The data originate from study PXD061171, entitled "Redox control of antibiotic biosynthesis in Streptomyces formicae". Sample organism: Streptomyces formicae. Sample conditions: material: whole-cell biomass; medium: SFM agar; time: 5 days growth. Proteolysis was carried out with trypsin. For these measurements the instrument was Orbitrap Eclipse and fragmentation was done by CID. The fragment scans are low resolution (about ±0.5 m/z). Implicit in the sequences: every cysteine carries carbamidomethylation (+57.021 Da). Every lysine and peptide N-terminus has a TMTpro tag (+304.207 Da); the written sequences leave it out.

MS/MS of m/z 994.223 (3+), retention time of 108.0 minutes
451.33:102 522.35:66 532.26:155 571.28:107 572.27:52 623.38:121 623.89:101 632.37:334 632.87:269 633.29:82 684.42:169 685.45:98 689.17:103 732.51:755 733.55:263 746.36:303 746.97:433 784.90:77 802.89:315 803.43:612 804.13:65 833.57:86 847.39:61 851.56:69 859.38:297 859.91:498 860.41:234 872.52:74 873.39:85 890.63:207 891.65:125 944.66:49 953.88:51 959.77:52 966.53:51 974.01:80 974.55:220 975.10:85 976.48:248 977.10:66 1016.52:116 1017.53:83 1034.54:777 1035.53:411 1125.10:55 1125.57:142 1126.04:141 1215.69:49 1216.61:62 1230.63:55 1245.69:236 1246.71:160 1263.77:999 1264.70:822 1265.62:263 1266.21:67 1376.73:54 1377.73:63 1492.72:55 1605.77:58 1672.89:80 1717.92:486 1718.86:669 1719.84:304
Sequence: ELDADSVPVNFLIPFEGTPLAK
Conf.: high
PTMs: only the fixed ones
Intensity explained: 59%
Cleavages seen: 10 of 21
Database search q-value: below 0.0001
Protein match: Biotin synthase (bioB, A0A291Q0Y7)
Position in protein: 225-246
Species: Streptomyces formicae
Observed mass: 2979.647 Da
Residues the ladder does not order: E1-V7, P8-V9, N10-F11, P14-E16, P19-L20
Marked peaks: 451.33 -> y1, 522.35 -> y2, 632.37 -> y9²⁺, 689.17 -> y10²⁺, 732.51 -> y4, 733.55 -> y4 iso1, 746.36 -> b11²⁺, 803.43 -> b12²⁺, 833.57 -> y5, 859.91 -> b13²⁺, 872.52 -> y6-H2O, 890.63 -> y6, 891.65 -> y6 iso1, 974.55 -> y15²⁺, 1016.52 -> b7-H2O, 1017.53 -> b7-H2O iso1, 1034.54 -> b7, 1035.53 -> b7 iso1, 1125.57 -> b18²⁺, 1230.63 -> b9, 1245.69 -> y9-H2O, 1263.77 -> y9, 1264.70 -> y9 iso1, 1376.73 -> y10, 1717.92 -> b13